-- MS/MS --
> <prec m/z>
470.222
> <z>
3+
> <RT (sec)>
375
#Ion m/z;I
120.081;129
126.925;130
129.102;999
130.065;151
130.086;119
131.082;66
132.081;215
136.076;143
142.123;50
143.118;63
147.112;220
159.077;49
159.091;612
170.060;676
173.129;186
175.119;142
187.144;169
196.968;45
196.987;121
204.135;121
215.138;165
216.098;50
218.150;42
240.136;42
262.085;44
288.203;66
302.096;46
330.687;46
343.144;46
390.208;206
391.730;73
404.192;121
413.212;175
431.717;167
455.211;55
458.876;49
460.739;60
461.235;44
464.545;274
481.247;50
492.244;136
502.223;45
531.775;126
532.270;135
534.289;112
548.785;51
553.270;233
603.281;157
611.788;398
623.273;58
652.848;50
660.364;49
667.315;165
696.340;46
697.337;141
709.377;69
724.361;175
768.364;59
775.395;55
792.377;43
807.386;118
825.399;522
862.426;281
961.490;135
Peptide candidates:
1) WC(cam)TVSDKEQQK, probability 0.99
Bonds covered: 8 of 10
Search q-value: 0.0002
Observed mass: 1407.644 Da
Stretches of unproven order: E8-Q10
Interpreted peaks: 147.112 y1 | 532.270 y4 | 660.364 y5 | 330.687 y5 2+ | 775.395 y6 | 862.426 y7 | 431.717 y7 2+ | 961.490 y8 | 481.247 y8 2+ | 531.775 y9 2+ | 611.788 y10 2+ | 129.102 y1-H2O | 130.086 y1-NH3 | 603.281 y10-NH3 2+ | 623.273 b10-NH3 2+ | 464.545 parent-NH3 3+ | 159.091 Imm-W

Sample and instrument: Proteins were proteolysed with trypsin. The data were collected using HCD fragmentation.